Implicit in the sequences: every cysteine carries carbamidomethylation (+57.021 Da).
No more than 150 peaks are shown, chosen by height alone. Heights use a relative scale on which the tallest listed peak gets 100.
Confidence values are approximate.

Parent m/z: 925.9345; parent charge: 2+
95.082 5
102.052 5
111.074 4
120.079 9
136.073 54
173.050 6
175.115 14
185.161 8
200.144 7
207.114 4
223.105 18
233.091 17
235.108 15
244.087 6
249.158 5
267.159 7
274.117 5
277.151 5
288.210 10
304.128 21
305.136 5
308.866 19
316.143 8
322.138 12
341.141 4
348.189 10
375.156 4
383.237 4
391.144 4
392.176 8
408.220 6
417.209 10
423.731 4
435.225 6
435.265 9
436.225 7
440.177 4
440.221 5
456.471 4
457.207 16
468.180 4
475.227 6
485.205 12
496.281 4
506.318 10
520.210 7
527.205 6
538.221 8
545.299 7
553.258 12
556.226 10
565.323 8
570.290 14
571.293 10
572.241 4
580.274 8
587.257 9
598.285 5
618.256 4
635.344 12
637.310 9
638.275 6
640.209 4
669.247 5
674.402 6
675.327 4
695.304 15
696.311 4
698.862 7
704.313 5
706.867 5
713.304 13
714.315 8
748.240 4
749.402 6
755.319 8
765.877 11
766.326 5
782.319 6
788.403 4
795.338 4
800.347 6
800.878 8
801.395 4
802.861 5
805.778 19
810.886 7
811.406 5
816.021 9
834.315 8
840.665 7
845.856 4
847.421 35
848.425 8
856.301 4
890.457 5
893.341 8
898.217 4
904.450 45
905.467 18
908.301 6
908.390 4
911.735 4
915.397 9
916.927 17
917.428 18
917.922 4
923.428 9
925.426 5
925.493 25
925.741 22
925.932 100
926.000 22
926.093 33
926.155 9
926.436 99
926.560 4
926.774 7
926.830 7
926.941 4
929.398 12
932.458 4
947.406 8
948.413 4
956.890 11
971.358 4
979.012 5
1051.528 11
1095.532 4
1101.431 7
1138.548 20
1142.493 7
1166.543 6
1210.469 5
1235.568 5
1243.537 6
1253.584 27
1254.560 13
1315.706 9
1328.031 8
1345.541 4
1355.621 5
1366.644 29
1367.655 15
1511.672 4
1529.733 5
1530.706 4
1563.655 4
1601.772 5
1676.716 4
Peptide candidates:
- YSAYLDSFGPDEAFLR, confident
Chemical formula: C86H119N19O27; Mass error: +1.2 ppm; Share of listed intensity explained: 45%; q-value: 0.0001; Measured neutral mass: 1849.854 Da; Stretches of unproven order: Y1-S2, P10-D11
Peaks accounted for: 925.932 precursor 2+, 136.073 imm. Y, 904.450 y8, 847.421 y7, 1366.644 y12, 1253.584 y11, 304.128 b3-H2O, 1138.548 y10, 223.105 a2, 917.428 precursor-H2O 2+ 13C, 916.927 precursor-H2O 2+, 233.091 b2-H2O, 457.207 a4, 235.108 int. AY, 1367.655 y12 13C, 695.304 b6-H2O, 570.290 a5, 175.115 y1, 713.304 b6, 322.138 b3, 635.344 y5, 485.205 b4, 929.398 b8-H2O, 1051.528 y9, 506.318 y4, 571.293 a5 13C, 348.189 int. AYL, 435.265 y3, 120.079 imm. F, 848.425 y7 13C, 800.878 y14 2+, 947.406 b8, 580.274 b5-H2O, 435.225 int. SAYL, 800.347 b7, 782.319 b7-H2O, 598.285 b5, 1235.568 y11-H2O, 1529.733 y13, 948.413 b8 13C, 696.311 b6-H2O 13C, 1563.655 b14, 675.327 y12-NH3 2+, 917.922 precursor-H2O 2+ 13C2, 1676.716 b15, 1345.541 b12

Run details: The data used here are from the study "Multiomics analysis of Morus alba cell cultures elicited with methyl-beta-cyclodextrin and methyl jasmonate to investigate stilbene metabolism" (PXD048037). The sample was prepared from Morus alba. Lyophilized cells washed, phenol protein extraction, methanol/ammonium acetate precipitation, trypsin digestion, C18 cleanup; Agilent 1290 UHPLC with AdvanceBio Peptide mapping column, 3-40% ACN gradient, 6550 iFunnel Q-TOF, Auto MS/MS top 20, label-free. Conditions of this sample: material: suspension culture cells; extract: total protein, phenol extraction, tryptic digest. Digested with trypsin. Peptides were fragmented with CID and the spectra were recorded on 6550 iFunnel Q-TOF LC/MS.